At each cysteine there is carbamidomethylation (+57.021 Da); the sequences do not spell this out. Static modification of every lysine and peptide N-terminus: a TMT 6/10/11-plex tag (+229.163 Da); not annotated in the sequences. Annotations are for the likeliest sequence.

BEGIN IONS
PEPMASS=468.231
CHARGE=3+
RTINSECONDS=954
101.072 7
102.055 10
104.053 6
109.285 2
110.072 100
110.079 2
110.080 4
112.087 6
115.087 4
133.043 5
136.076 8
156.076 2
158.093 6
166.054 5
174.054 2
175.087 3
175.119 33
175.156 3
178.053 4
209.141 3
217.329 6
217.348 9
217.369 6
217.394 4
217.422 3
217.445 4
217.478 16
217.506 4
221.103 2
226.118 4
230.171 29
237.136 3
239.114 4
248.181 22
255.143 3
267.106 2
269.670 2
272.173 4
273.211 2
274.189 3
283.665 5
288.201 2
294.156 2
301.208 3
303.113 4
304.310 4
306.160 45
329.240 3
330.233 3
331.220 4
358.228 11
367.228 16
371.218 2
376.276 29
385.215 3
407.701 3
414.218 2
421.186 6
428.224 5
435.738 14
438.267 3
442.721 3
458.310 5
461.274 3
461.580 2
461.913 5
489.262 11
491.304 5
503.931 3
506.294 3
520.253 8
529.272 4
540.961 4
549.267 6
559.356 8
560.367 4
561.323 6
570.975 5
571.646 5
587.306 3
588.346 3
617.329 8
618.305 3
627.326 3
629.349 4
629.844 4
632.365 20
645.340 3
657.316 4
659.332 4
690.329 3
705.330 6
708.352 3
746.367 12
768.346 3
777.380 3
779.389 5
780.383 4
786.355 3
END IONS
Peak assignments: {"imm. Q": 101.072, "imm. E": 102.055, "imm. M": 104.053, "imm. H": 110.072, "imm. R-NH3": 112.087, "y1-NH3": 158.093, "y1": 175.119, "cleaved tag": 230.171, "y2": 306.160, "a1": 330.233, "b1": 358.228, "y3": 421.186, "a2": 461.274, "b2": 489.262, "y4": 520.253, "b7++": 549.267, "b3": 617.329, "y5": 657.316, "b4": 746.367, "y6-H2O": 768.346, "y6": 786.355}
Best match: QMQEHVDMR [near certain]
Elemental formula: C54[13C]4H96N17[15N]O18S2 | Bonds covered: 8 of 8 | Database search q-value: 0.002 | Termini: one end was not made by the enzyme | Residues the ladder does not order: none

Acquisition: The analysed material came from Rattus norvegicus. Recorded for this sample: material: adenohypophysis; multiplexed conditions: negative control and GnRH (gonadorelin) treated. Protease: trypsin. Instrument used: Q Exactive HF. Fragmentation used: HCD.